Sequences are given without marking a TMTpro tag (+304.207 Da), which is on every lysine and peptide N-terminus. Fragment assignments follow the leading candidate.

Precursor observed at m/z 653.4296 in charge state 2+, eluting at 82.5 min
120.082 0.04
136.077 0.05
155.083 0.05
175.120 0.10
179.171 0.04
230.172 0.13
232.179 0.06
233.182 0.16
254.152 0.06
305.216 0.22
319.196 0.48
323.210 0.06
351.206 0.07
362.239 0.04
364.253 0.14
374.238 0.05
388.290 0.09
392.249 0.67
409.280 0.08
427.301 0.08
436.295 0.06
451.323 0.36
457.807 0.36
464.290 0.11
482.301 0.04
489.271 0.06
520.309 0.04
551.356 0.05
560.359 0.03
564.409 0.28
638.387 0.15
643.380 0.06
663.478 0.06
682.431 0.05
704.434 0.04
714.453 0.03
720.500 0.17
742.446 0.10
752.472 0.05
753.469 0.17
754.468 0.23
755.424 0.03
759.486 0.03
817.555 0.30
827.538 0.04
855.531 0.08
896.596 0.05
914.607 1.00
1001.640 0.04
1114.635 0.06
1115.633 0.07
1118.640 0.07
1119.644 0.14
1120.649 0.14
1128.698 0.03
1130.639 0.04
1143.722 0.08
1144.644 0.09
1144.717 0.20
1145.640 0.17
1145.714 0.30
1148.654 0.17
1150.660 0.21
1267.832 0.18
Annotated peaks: 451.323 y1 +K, 564.409 y2 +L, 663.478 y3 +V, 720.500 y4 +G, 817.555 y5 +P, 409.280 y5 2+, 914.607 y6 +P, 457.807 y6 2+, 392.249 b1 +S, 643.380 b4 +PPG, 742.446 b5 +V, 855.531 b6 +L, 364.253 a1, 714.453 a5, 827.538 a6, 155.083 int. PG, 254.152 int. PGV, 351.206 int. PPGV, 464.290 int. PPGVL, 305.216 intact tag
ID: SPPGVLK
Confidence: high
Chemical formula: C48[13C]14H106N10[15N]4O15
Explained intensity: 49%
Backbone bonds with an ion: 6 of 6
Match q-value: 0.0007
From protein: TRAF-type zinc finger domain-containing protein 1 (Trafd1, Q3UDK1)
Taxon: Mus musculus
Observed mass: 1304.845 Da
Residues the ladder does not order: none

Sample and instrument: Species of origin: Mus musculus. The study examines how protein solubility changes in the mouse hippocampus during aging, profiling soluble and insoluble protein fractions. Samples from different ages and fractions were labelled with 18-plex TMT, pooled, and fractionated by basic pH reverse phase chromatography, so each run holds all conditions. Experimental condition: run type: fraction series; material: hippocampus; fraction: 8. Protein digestion was performed with trypsin. These are HCD spectra acquired on Orbitrap Exploris 480.